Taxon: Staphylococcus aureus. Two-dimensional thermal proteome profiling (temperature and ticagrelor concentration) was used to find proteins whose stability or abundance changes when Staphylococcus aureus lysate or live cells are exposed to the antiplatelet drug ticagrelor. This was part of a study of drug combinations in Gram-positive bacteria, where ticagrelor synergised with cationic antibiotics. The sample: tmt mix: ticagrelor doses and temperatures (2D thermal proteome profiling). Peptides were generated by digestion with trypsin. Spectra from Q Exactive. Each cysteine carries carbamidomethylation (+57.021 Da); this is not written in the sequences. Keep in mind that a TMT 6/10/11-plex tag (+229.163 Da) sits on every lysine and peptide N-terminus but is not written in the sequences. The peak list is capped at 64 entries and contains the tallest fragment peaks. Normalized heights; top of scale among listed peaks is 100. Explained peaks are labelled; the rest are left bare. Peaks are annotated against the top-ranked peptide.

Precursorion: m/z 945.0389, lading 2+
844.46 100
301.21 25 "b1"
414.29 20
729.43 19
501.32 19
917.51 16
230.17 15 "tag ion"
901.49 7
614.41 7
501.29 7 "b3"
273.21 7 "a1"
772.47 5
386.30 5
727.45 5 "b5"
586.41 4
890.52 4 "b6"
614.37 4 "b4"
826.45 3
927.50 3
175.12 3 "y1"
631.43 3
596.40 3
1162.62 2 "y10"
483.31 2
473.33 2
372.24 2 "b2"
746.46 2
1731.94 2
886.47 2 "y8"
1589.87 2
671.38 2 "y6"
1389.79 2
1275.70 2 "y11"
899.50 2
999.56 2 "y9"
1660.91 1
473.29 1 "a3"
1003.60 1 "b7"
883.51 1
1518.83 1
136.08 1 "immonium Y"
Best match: AAEILYISQPAVTQR
Certainty: 99%
Theoretical neutral mass: 1888.0621 Da; Mass error: +0.6 ppm; Bond coverage: 9 of 14; Measured neutral mass: 1888.063 Da